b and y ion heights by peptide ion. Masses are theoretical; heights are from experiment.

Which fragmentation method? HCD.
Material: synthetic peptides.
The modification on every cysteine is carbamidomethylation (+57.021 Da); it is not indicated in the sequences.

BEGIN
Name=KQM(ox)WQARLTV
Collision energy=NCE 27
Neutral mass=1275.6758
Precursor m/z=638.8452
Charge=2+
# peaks
118.086 = 3 y1
219.134 = 15 y2
257.161 = 21 b2
332.218 = 3 y3
404.196 = 13 b3
473.240 = 26 b7++
488.319 = 24 y4
510.768 = 2 y8++
529.782 = 38 b8++
559.356 = 50 y5
574.798 = 35 y9++
580.306 = 69 b9++
590.276 = 7 b4
687.415 = 50 y6
718.334 = 8 b5
789.371 = 5 b6
873.494 = 83 y7
945.472 = 3 b7
1020.530 = 100 y8
1058.556 = 3 b8
1148.588 = 62 y9
END

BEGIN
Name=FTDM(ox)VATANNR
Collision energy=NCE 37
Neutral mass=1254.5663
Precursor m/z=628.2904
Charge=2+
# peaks
175.119 = 9 y1
249.123 = 8 b2
289.162 = 4 y2
364.150 = 16 b3
403.205 = 8 y3
474.242 = 20 y4
511.186 = 7 b4
575.290 = 50 y5
646.327 = 100 y6
745.395 = 40 y7
892.431 = 4 y8
1007.457 = 5 y9
1108.505 = 1 y10
END

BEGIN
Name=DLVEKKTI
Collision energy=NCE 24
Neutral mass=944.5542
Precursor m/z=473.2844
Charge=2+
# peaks
132.102 = 10 y1
229.118 = 100 b2
233.150 = 25 y2
309.695 = 1 y5++
328.187 = 26 b3
357.213 = 5 b6++
359.229 = 96 y6++
361.245 = 15 y3
407.737 = 30 b7++
415.771 = 58 y7++
457.229 = 10 b4
489.340 = 32 y4
585.324 = 2 b5
618.382 = 71 y5
713.419 = 24 b6
717.451 = 86 y6
814.467 = 12 b7
END

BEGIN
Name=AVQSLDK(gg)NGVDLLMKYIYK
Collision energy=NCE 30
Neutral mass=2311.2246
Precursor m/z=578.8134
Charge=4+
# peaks
147.113 = 40 y1
171.113 = 100 b2
299.171 = 21 b3
310.176 = 47 y2
386.203 = 6 b4
423.260 = 10 y3
479.775 = 21 y7++
536.317 = 48 y8++
566.980 = 21 y13+++
586.324 = 38 y4
593.831 = 49 y9++
605.322 = 23 y14+++
614.314 = 6 b6
643.017 = 22 y15+++
643.365 = 46 y10++
671.876 = 77 y11++
672.027 = 65 y16+++
714.419 = 29 y5
714.714 = 24 y17+++
728.897 = 75 y12++
734.394 = 7 b13++
845.459 = 64 y6
849.966 = 28 y13++
907.479 = 52 y14++
958.543 = 28 y7
964.021 = 25 y15++
1007.538 = 26 y16++
1071.627 = 12 y8
1186.654 = 26 y9
END

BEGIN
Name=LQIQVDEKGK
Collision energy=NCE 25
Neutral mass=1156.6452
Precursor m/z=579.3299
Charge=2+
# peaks
147.113 = 2 y1
204.134 = 6 y2
242.150 = 91 b2
332.229 = 7 y3
355.234 = 14 b3
458.759 = 19 y8++
461.272 = 9 y4
483.293 = 5 b4
522.788 = 19 y9++
576.299 = 15 y5
582.361 = 5 b5
675.367 = 21 y6
697.388 = 4 b6
803.426 = 41 y7
826.430 = 3 b7
916.510 = 100 y8
954.525 = 2 b8
1011.547 = 2 b9
1044.568 = 2 y9
END

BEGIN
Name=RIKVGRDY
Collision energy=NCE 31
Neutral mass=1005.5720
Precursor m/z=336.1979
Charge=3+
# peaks
182.081 = 5 y1
199.647 = 1 b3++
249.182 = 13 b4++
270.192 = 26 b2
297.108 = 5 y2
305.153 = 3 y5++
355.743 = 3 b6++
398.287 = 51 b3
413.256 = 6 b7++
453.209 = 3 y3
510.231 = 100 y4
609.299 = 37 y5
737.394 = 3 y6
END

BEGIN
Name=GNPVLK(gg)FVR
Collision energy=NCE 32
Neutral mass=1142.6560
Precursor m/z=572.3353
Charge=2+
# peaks
172.072 = 17 b2
175.119 = 13 y1
269.124 = 12 b3
274.187 = 7 y2
368.193 = 5 b4
388.742 = 4 y5++
421.256 = 19 y3
438.277 = 1 y6++
481.277 = 1 b5
486.803 = 100 y7++
663.394 = 37 y4
776.478 = 81 y5
875.546 = 24 y6
972.599 = 37 y7
END

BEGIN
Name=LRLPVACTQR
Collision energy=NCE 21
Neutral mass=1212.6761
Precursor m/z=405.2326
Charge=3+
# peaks
175.119 = 5 y1
192.142 = 2 b3++
202.616 = 4 y3++
240.668 = 36 b4++
270.192 = 4 b2
282.632 = 30 y4++
290.202 = 12 b5++
303.178 = 12 y2
318.150 = 22 y5++
325.721 = 28 b6++
383.277 = 59 b3
404.225 = 64 y3
405.736 = 12 b7++
416.211 = 2 y7++
480.329 = 4 b4
550.803 = 2 y9++
564.256 = 93 y4
579.398 = 88 b5
635.293 = 100 y5
650.435 = 40 b6
734.361 = 3 y6
810.465 = 3 b7
END

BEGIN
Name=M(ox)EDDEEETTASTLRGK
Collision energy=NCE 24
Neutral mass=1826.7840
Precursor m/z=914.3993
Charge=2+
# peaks
204.134 = 30 y2
277.085 = 26 b2
360.235 = 40 y3
392.112 = 47 b3
473.319 = 26 y4
507.139 = 43 b4
574.367 = 45 y5
636.182 = 43 b5
661.399 = 69 y6
718.847 = 37 y13++
732.436 = 51 y7
765.224 = 56 b6
776.360 = 56 y14++
833.484 = 59 y8
934.532 = 77 y9
1063.574 = 100 y10
1192.617 = 70 y11
1321.659 = 63 y12
END

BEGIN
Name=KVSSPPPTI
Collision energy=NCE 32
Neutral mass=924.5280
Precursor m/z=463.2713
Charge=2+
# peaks
132.102 = 37 y1
228.171 = 10 b2
233.150 = 14 y2
250.147 = 35 b5++
298.674 = 36 b6++
315.203 = 9 b3
330.202 = 35 y3
347.200 = 7 b7++
397.724 = 6 b8++
402.235 = 37 b4
427.255 = 57 y4
499.287 = 100 b5
524.308 = 17 y5
596.340 = 21 b6
794.441 = 28 b8
797.440 = 7 y8
END

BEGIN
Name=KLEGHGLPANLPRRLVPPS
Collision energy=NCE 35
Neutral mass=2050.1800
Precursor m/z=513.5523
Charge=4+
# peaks
106.050 = 1 y1
203.103 = 3 y2
283.158 = 9 b5++
300.155 = 13 y3
311.669 = 13 b6++
368.211 = 3 b7++
439.598 = 12 y12+++
541.986 = 6 y15+++
560.993 = 5 y16+++
565.309 = 1 b5
574.849 = 2 y10++
604.008 = 5 y17+++
610.367 = 8 y11++
622.331 = 6 b6
641.702 = 13 y18+++
658.893 = 100 y12++
715.436 = 4 y13++
735.415 = 3 b7
743.946 = 21 y14++
812.476 = 1 y15++
840.986 = 2 y16++
END